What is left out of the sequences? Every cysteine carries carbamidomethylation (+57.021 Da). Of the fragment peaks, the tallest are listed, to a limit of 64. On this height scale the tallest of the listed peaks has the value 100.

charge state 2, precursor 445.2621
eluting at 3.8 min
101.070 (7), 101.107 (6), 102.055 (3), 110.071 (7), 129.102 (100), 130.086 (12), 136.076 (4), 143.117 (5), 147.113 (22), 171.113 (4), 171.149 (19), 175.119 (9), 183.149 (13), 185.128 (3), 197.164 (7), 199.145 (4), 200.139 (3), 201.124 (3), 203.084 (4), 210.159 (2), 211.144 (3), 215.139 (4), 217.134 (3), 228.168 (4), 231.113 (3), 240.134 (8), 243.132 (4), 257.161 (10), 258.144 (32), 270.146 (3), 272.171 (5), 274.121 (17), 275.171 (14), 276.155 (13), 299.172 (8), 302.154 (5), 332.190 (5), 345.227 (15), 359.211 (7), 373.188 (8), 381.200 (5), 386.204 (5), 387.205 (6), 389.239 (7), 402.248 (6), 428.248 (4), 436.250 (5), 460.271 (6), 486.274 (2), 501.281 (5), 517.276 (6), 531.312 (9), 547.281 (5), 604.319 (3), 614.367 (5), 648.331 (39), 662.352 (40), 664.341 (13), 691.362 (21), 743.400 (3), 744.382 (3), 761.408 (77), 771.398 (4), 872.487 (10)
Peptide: KVMAAIEK 99%
Formula: C39H72N10O11S; Monoisotopic mass: 888.5103 Da; Share of listed intensity explained: 59%; Bond coverage: 7 of 7; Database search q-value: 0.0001; Observed mass: 888.510 Da
Peak annotations:
a1	101.11
immonium E	102.06
y1-H2O	129.10
y1-NH3	130.09
y1	147.11
b2-H2O	210.16
b2-NH3	211.14
b2	228.17
y2-H2O	258.14
int MAA	274.12
y2	276.16
b6-NH3++	299.17
int VMA	302.15
b3	359.21
int VMAA	373.19
int MAAI	387.21
y3	389.24
precursor-H2O++	436.25
y4	460.27
b5	501.28
y5	531.31
b6	614.37
y6	662.35
b7	743.40
y7-NH3	744.38
y7	761.41

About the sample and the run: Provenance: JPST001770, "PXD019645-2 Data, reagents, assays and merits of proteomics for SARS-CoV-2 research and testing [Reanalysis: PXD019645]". The protein sample was treated with trypsin for digestion. Tandem mass spectra were obtained on Orbitrap Fusion Lumos.